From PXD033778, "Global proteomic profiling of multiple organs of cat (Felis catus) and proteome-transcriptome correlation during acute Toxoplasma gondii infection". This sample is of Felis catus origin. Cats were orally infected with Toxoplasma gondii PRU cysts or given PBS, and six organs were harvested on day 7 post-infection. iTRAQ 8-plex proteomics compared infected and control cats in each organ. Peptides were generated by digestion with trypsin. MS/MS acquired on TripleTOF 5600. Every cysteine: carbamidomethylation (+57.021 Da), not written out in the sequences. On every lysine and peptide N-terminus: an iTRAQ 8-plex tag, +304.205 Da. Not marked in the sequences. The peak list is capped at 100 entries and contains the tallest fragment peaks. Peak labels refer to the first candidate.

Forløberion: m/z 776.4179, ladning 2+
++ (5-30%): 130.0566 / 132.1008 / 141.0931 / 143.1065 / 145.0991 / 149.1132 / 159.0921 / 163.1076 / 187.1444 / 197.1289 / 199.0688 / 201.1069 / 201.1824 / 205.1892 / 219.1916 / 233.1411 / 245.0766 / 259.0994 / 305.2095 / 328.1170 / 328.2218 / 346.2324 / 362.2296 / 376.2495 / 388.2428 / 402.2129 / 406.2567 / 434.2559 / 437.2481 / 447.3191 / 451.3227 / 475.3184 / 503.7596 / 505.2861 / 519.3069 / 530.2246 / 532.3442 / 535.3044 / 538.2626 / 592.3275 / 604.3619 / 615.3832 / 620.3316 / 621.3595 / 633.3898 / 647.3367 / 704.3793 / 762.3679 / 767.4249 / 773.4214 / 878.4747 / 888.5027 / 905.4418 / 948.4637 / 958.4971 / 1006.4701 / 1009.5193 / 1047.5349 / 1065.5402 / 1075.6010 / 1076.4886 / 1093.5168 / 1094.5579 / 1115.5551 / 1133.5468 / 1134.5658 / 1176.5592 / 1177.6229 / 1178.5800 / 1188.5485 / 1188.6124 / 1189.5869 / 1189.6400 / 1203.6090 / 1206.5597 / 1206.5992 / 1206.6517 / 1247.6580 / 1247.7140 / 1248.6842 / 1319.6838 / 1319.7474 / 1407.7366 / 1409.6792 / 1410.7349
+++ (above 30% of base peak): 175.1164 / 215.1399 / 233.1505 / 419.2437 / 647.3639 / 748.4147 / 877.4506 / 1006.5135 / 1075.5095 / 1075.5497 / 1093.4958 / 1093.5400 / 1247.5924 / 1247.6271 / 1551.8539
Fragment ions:
175.12 y1 +R
419.24 y3 +ML
647.36 y5 +LD
762.37 y6 +D
948.46 y7 +W
1047.53 y8 +V
1176.56 y9 +E
376.25 b1 +A
505.29 b2 +E
604.36 b3 +V
402.21 y3-NH3
1115.56 b7-H2O
159.09 W immonium
Best candidate: AEVWDLDMLR
Probability: 90%
Mods: only the fixed ones
Explained intensity: 13%
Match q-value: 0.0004
Protein's organism: Felis catus
Observed mass: 1550.821 Da